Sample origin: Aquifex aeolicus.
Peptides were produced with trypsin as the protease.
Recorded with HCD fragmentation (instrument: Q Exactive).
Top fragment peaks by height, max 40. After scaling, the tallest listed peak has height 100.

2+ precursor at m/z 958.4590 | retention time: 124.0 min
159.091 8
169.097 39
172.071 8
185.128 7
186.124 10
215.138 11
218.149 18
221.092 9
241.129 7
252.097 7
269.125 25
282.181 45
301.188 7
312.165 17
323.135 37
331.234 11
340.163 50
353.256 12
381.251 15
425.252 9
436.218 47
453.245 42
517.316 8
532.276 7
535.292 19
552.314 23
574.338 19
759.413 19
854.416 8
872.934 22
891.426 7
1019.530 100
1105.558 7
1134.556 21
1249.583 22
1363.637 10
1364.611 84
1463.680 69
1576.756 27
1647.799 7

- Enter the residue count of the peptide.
  18 residues in total.

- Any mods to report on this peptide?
  The answer is yes: deamidation on N7.

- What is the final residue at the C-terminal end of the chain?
  Lysine (K).

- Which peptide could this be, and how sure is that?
    GNPALVN(deam)DDPYGQGWIAK, high, 98%

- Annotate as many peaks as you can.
  159.091 -> W immonium, 169.097 -> internal PA, 172.071 -> b2, 185.128 -> internal AL, 218.149 -> y2, 221.092 -> internal YG, 241.129 -> a3, 252.097 -> b3-17, 269.125 -> b3, 282.181 -> internal PAL, 312.165 -> a4, 323.135 -> b4-17, 331.234 -> y3, 340.163 -> b4, 381.251 -> internal PALV, 425.252 -> a5, 436.218 -> b5-17, 453.245 -> b5, 517.316 -> y4, 535.292 -> b6-17, 552.314 -> b6, 574.338 -> y5, 759.413 -> y7, 872.934 -> y16^2, 1019.530 -> y9, 1134.556 -> y10, 1249.583 -> y11, 1364.611 -> y12, 1463.680 -> y13, 1576.756 -> y14, 1647.799 -> y15

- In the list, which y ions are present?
  y2, y3, y4, y5, y7, y9, y10, y11, y12, y13, y14, y15 and y16.

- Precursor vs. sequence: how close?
  The error is -4.0 ppm, given a calculated m/z of 958.4629.

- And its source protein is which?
  Glycine cleavage system H protein 5 (gcvH5, O66720), residues 96 to 113.

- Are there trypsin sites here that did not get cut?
  There are none.